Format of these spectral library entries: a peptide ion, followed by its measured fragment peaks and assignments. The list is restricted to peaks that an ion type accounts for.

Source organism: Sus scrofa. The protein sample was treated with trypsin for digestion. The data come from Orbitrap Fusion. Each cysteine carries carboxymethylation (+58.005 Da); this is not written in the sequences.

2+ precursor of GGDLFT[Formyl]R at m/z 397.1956
86.0970 (58) (immonium L/I)
87.0559 (8) (a2)
88.0399 (19) (immonium D)
112.0876 (6) (immonium R-NH3)
120.0815 (18) (immonium F)
158.0934 (12) (y1-NH3)
175.1199 (100) (y1)
286.1529 (10) (y2-H2O)
287.1373 (18) (y2-NH3)
304.1635 (27) (y2)
434.2070 (11) (y3-NH3)
451.2328 (73) (y3)
Confidence in the match: 90%